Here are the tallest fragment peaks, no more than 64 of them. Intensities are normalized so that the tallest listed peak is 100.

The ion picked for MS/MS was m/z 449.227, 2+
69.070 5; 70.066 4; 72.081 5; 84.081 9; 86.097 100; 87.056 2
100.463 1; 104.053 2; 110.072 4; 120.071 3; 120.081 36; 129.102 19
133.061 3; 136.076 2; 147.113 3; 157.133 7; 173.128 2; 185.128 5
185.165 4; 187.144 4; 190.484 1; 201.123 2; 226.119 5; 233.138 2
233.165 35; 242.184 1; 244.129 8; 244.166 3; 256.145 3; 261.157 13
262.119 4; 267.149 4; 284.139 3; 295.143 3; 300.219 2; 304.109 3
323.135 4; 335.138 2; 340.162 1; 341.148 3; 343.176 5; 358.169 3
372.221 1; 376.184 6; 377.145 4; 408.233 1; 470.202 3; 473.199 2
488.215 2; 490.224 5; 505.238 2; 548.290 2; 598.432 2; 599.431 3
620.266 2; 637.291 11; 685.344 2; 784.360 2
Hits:
#1 IFFNDKN (confident)
Modified residues: none | Calculated monoisotopic mass: 896.4392 Da | Backbone bonds with an ion: 6 of 6 | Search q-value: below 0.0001
Labelled peaks: 84.08 (immonium K-NH3) | 86.10 (immonium L/I) | 87.06 (immonium N) | 120.08 (immonium F) | 133.06 (y1) | 233.17 (a2) | 244.13 (y2-NH3) | 261.16 (b2) | 262.12 (int FN) | 267.15 (int FF-CO) | 295.14 (int FF) | 358.17 (y3-H2O) | 376.18 (y3) | 377.15 (int FND) | 408.23 (b3) | 473.20 (y4-NH3) | 490.22 (y4) | 505.24 (b4-NH3) | 620.27 (b5-NH3) | 637.29 (b5) | 784.36 (y6)

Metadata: Biological source: Maribacter sp. MAR_2009_72. The sample: strain: MAR_2009_72 (DSM 29384); material: cells; medium: HaHa_100V with 0.3 g/L casamino acids; treatment: galactose; dose: 2 g/L; time: harvest at OD600 0.25. For digestion, trypsin was used. Run on Q Exactive HF, fragmented with HCD.